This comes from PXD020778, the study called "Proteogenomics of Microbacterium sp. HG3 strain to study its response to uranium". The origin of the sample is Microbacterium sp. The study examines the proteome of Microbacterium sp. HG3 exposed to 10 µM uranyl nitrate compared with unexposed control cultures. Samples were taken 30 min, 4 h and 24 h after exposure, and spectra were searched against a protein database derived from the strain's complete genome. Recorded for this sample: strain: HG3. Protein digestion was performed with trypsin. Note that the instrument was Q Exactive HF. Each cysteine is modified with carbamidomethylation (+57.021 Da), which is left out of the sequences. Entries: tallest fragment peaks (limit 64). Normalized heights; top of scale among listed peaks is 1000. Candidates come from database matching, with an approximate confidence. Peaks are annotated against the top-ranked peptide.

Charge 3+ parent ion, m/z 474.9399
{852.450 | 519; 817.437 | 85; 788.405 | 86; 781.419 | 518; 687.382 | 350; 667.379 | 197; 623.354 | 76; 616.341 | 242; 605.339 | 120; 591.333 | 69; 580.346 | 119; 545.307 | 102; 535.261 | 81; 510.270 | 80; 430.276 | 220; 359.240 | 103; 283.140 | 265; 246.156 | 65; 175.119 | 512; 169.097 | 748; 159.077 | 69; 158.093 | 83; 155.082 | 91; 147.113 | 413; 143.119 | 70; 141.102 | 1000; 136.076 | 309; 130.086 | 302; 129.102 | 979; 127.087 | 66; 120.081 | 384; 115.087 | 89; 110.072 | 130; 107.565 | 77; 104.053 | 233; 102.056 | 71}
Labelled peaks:
m/z 175.119: y1 +R
m/z 246.156: y2 +A
m/z 359.240: y3 +L
m/z 430.276: y4 +A
m/z 545.307: y5 +D
m/z 616.341: y6 +A
m/z 687.382: y7 +A
m/z 510.270: b5
m/z 623.354: b6 +I
m/z 158.093: y1-NH3
m/z 605.339: b6-H2O
m/z 110.072: imm H
Likeliest peptide: TLHGTIIAADALAR [likely]; TLHGTILAADALAR [unlikely]
The I/L forms fit the peaks equally well.